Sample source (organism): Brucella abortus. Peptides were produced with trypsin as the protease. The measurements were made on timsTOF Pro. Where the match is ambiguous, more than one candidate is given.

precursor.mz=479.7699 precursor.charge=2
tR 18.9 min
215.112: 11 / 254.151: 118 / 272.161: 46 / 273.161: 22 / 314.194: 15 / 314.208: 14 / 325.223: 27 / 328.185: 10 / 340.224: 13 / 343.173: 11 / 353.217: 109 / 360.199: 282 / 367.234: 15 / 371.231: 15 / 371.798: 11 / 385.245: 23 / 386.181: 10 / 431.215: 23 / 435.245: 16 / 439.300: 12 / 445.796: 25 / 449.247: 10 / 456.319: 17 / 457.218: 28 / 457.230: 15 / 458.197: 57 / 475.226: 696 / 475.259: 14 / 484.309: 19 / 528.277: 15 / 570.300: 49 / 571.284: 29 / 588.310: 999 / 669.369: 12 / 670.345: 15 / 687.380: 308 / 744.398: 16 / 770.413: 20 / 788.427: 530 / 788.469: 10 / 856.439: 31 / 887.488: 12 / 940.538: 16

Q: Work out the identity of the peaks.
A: 360.199: y4 | 475.226: y5 | 588.310: y6 | 687.380: y7 | 788.427: y8 | 887.488: y9 | 272.161: b3 | 371.231: b4 | 484.309: b5 | 215.112: y2-NH3 | 343.173: y4-NH3 | 458.197: y5-NH3 | 571.284: y6-NH3 | 670.345: y7-NH3 | 770.413: y8-H2O | 435.245: y9-H2O^2 | 254.151: b3-H2O | 353.217: b4-H2O | 456.319: a5 | 314.208: internal-TVL | 328.185: internal-VLN[Deamidated]

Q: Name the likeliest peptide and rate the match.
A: AVTVLN[Deamidated]GAGR
How sure: secure, 99%

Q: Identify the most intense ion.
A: The ion y6 accounts for m/z 588.310: the last 6 residues (LNGAGR), charge 1+.

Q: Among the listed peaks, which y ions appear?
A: y4, y5, y6, y7, y8 and y9.

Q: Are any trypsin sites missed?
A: Missed sites: 0.

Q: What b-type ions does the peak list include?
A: b3, b4 and b5.